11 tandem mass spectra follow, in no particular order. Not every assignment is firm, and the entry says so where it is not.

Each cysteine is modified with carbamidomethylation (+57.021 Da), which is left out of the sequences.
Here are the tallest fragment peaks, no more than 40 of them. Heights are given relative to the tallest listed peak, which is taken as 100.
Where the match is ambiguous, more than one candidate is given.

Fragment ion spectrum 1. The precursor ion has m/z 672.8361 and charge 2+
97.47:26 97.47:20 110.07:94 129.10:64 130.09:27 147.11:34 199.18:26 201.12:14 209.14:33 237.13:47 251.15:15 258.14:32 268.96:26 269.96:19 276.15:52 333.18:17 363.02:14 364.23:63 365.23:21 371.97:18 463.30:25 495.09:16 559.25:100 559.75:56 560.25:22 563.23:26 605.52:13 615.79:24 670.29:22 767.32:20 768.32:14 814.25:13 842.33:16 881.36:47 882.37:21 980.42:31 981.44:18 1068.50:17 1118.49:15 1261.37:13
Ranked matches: no peptide assigned

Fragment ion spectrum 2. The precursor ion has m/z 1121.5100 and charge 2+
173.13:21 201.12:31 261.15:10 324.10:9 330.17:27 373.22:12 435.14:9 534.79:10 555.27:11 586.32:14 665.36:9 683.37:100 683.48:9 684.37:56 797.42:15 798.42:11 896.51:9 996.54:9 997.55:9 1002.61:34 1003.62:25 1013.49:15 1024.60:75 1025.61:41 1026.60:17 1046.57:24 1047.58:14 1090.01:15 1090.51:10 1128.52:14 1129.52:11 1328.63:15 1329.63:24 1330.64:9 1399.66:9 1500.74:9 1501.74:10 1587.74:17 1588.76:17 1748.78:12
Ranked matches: none found

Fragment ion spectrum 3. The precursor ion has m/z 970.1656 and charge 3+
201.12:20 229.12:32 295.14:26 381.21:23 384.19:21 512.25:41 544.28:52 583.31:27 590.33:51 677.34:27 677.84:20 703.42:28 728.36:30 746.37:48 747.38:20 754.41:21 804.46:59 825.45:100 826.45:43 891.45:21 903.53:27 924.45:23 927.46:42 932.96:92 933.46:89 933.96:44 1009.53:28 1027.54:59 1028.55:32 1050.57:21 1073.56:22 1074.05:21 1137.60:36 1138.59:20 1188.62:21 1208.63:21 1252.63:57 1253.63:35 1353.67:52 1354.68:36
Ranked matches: unknown

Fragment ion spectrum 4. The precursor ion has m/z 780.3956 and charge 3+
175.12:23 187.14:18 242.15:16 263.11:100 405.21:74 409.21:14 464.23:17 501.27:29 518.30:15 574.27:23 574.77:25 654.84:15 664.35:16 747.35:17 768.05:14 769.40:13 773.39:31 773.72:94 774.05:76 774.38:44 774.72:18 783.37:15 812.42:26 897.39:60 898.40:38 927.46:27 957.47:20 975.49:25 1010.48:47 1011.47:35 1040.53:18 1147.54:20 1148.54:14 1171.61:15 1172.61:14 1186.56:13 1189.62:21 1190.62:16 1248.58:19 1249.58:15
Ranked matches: no reliable match

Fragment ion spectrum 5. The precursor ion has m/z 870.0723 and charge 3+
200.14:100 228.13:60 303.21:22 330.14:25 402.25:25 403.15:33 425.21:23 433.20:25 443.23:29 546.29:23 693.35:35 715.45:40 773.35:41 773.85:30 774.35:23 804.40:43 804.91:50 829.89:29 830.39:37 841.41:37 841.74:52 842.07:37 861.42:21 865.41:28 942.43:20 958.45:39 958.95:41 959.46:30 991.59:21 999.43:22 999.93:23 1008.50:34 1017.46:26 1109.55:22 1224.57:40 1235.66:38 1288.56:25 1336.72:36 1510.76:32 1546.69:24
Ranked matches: unidentified

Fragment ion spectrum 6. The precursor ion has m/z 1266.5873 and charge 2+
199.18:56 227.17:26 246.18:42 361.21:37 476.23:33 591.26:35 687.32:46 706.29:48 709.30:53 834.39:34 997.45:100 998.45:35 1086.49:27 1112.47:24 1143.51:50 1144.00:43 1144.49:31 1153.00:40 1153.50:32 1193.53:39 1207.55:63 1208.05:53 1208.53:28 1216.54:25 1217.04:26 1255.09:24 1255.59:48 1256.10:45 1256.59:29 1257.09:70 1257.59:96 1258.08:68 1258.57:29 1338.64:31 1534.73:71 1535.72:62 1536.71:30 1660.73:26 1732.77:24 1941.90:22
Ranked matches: unknown

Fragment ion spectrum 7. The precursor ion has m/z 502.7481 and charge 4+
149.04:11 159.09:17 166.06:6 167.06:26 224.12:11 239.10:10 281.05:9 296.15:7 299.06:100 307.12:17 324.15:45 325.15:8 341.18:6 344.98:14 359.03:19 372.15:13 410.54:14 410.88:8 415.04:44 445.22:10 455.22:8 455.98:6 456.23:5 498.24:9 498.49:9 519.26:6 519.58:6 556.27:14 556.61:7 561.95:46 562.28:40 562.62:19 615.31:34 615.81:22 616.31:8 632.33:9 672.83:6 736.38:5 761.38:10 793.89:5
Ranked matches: no peptide assigned

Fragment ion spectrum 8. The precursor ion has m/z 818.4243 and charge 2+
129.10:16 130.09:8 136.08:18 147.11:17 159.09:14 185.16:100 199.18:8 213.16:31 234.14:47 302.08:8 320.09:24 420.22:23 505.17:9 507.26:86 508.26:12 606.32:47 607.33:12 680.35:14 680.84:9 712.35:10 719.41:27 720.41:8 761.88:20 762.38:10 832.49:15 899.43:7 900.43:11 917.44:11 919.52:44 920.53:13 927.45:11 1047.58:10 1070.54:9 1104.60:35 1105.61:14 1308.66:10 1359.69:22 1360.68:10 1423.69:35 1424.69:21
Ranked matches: no peptide assigned

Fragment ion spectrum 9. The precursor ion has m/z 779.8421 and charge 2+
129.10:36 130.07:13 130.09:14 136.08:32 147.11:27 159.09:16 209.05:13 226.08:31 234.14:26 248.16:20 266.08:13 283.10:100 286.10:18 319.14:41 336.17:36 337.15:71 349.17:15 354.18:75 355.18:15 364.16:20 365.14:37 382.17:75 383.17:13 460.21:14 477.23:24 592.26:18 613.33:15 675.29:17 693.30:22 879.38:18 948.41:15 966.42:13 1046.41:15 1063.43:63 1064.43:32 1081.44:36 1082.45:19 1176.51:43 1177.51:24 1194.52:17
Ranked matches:
* EM(+15.99)SMDESKQVETK isolated at M+1 - 80%
* EMSM(+15.99)DESKQVETK isolated at M+1 - 15%
Ion assignments for the leading candidate:
129.10 36 y1-18
130.07 13 unassigned
130.09 14 unassigned
136.08 32 unassigned
147.11 27 y1
159.09 16 unassigned
209.05 13 unassigned
226.08 31 unassigned
234.14 26 unassigned
248.16 20 y2
266.08 13 unassigned
283.10 100 unassigned
286.10 18 unassigned
319.14 41 unassigned
336.17 36 a3
337.15 71 unassigned
349.17 15 unassigned
354.18 75 unassigned
355.18 15 unassigned
364.16 20 b3
365.14 37 unassigned
382.17 75 unassigned
383.17 13 unassigned
460.21 14 unassigned
477.23 24 b4-18
592.26 18 b5-18
613.33 15 unassigned
675.29 17 unassigned
693.30 22 unassigned
879.38 18 unassigned
948.41 15 y8
966.42 13 unassigned
1046.41 15 y9-17
1063.43 63 y9
1064.43 32 y9 M+1
1081.44 36 unassigned
1082.45 19 b9
1176.51 43 unassigned
1177.51 24 unassigned
1194.52 17 y10

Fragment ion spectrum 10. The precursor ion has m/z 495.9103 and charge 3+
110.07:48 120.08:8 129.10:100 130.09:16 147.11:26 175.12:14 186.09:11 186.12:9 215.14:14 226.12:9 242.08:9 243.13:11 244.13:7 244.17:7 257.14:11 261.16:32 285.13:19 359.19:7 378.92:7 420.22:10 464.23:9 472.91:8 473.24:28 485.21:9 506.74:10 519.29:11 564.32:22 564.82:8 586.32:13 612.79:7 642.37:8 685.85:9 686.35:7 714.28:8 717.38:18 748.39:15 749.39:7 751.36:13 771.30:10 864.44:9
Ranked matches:
* (+42.01)-SIDDGLAQFHSPR isolated at M+1 - 99%
Modified residues: acetylation on the N-terminus
Formula: C64H97N19O22
Residues whose order the peaks leave open: S1-I2, G5-A7, Q8-H10, S11-P12
Ion assignments:
110.07 48 immonium H
120.08 8 immonium F
129.10 100 unassigned
130.09 16 unassigned
147.11 26 unassigned
175.12 14 y1
186.09 11 unassigned
186.12 9 unassigned
215.14 14 a2
226.12 9 unassigned
242.08 9 unassigned
243.13 11 b2
244.13 7 unassigned
244.17 7 unassigned
257.14 11 unassigned
261.16 32 unassigned
285.13 19 unassigned
359.19 7 y3
378.92 7 unassigned
420.22 10 unassigned
464.23 9 unassigned
472.91 8 unassigned
473.24 28 b4
485.21 9 unassigned
506.74 10 y9^2
519.29 11 unassigned
564.32 22 unassigned
564.82 8 unassigned
586.32 13 unassigned
612.79 7 y11-18^2
642.37 8 unassigned
685.85 9 unassigned
686.35 7 a7
714.28 8 b7
717.38 18 unassigned
748.39 15 unassigned
749.39 7 unassigned
751.36 13 unassigned
771.30 10 y6
864.44 9 unassigned

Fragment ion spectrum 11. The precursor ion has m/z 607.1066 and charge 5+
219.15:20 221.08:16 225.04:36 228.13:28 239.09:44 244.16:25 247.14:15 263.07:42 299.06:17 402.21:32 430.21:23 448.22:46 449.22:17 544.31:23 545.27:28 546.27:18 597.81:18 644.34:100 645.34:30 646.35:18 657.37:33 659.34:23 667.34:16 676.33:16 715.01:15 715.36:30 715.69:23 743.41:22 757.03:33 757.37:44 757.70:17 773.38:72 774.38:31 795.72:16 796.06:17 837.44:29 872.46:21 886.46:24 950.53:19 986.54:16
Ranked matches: unknown

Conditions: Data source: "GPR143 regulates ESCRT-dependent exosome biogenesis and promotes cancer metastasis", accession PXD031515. Sample organism: Homo sapiens. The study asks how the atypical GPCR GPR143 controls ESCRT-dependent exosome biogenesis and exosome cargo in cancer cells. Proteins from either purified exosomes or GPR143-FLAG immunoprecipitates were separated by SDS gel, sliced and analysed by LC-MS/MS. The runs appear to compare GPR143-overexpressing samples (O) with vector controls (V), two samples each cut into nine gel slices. Measurements were performed with Q Exactive as the instrument. Low-resolution MS/MS; allow 0.5 m/z on fragment masses.